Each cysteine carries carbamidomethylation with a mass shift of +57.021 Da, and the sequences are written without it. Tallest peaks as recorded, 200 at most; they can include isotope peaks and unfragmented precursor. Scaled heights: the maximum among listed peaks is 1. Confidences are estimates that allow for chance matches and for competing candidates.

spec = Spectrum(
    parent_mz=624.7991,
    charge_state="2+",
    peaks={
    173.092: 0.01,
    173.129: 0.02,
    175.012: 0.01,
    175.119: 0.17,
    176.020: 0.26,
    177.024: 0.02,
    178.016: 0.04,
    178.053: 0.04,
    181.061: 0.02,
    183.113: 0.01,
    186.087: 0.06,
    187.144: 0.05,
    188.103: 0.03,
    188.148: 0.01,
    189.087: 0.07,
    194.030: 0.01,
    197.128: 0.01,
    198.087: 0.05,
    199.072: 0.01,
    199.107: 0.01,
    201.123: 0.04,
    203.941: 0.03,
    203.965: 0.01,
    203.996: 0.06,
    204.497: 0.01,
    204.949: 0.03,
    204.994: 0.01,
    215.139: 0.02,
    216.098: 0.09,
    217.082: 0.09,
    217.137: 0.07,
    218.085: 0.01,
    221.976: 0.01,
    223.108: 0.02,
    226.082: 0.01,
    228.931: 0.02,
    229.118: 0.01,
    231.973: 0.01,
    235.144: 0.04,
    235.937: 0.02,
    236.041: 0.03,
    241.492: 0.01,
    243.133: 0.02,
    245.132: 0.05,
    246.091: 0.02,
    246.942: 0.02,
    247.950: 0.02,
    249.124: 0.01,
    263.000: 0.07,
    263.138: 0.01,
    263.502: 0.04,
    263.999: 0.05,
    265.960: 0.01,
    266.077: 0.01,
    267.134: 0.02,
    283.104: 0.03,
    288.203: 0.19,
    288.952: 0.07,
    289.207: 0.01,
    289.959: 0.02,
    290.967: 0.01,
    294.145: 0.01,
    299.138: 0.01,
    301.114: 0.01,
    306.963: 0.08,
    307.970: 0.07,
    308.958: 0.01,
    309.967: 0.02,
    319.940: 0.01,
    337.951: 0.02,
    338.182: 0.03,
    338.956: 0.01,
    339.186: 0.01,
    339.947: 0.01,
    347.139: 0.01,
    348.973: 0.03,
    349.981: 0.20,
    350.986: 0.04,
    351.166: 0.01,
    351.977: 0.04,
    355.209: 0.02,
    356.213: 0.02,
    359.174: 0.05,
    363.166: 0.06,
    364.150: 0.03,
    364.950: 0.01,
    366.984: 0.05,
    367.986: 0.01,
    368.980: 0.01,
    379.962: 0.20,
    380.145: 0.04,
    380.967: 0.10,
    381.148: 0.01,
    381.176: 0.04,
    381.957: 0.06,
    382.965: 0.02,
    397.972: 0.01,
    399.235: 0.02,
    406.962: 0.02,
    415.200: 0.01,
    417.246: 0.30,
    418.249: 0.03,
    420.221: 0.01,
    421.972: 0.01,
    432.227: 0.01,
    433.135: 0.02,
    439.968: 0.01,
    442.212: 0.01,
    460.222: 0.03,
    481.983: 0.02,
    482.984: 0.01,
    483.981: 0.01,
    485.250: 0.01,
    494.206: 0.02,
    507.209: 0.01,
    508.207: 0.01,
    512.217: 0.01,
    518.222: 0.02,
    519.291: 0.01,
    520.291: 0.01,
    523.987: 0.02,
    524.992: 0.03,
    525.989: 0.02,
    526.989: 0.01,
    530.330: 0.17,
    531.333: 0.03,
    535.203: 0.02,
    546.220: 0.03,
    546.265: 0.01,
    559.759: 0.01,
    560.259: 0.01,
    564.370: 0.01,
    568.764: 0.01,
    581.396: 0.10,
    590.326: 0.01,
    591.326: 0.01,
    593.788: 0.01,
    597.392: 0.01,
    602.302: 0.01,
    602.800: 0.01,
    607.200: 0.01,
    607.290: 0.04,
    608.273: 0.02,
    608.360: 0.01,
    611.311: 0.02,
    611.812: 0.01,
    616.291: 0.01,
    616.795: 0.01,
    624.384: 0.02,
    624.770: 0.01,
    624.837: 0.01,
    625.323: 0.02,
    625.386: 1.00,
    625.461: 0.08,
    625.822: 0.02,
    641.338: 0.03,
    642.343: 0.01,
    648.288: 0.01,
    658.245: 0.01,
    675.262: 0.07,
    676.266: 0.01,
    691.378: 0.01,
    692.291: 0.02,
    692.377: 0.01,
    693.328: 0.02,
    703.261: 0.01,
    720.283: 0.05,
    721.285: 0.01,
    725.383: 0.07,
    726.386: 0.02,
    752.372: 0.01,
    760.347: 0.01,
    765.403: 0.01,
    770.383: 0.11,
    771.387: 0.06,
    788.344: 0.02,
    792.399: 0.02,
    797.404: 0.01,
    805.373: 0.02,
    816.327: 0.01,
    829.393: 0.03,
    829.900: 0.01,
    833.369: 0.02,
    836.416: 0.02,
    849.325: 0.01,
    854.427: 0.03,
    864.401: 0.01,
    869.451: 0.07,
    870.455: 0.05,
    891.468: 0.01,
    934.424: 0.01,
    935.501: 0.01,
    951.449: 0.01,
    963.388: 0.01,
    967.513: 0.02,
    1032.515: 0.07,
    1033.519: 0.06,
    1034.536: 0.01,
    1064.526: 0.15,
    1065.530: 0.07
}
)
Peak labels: 175.119 is y(1); 338.182 is y(2); 485.250 is y(3); 641.338 is y(4); 770.383 is y(5); 869.451 is y(6); 1032.515 is y(7); 217.082 is b(2); 380.145 is b(3); 752.372 is y(5)-H2O; 199.072 is b(2)-H2O; 189.087 is a(2); 616.291 is prec-NH3++; 218.085 is b(2) M+1; 339.186 is y(2) M+1; 381.148 is b(3) M+1; 616.795 is prec-NH3++ M+1; 642.343 is y(4) M+1; 771.387 is y(5) M+1; 870.455 is y(6) M+1; 1033.519 is y(7) M+1
Candidates:
#1 SEYVEK(+27.99)FYR: low, 40%
Precursor neutral mass: 1247.584 Da

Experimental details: organism=Homo sapiens. Experimental condition: material: purified recombinant MRN complex with ATM and DNA; strain: Expi293F (expression host); treatment: BS3 crosslinking with 80 bp dsDNA, ATP and ATM; extract: in-gel trypsin digest. Digestion protease: trypsin. Instrument of acquisition: Orbitrap Exploris 480. Fragments with a clear isotope pattern were recalculated as singly charged ions.